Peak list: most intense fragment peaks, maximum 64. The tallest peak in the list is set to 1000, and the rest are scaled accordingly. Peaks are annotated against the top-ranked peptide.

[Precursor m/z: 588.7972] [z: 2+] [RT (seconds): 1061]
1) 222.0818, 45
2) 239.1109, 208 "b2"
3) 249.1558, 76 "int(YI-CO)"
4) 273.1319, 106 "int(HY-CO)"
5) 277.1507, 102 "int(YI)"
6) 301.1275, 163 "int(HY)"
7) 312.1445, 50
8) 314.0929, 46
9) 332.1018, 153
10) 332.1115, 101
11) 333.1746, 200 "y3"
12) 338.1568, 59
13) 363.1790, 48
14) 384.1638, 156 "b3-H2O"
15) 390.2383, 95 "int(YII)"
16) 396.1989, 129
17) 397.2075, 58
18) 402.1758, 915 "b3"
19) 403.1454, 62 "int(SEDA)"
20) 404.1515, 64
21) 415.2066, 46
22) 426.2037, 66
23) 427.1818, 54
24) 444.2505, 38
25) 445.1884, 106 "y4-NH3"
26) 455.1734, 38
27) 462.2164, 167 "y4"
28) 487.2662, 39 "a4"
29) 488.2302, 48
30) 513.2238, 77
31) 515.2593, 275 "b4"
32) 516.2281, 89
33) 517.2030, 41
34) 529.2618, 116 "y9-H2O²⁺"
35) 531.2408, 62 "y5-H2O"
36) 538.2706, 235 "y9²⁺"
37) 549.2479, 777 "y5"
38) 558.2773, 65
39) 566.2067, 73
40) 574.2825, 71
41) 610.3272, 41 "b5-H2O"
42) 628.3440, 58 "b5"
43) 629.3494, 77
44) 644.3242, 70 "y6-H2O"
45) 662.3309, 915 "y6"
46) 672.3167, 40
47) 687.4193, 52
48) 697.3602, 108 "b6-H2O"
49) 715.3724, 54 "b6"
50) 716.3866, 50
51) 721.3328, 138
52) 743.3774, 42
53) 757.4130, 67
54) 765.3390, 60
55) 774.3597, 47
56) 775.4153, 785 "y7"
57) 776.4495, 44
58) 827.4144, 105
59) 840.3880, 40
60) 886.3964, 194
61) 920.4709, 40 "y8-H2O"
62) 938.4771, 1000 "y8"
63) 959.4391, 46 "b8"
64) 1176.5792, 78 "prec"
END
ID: THYIISEDAK [secure]
Modified residues: none
Molecular formula: C52H81N13O18
Monoisotopic mass: 1175.5823 Da
Mass error: -2.0 ppm
Share of listed intensity explained: 74%
Cleavages seen: 8 of 9
Observed mass: 1175.580 Da

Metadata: The peptides come from proteins digested with trypsin. These spectra were measured on timsTOF Pro.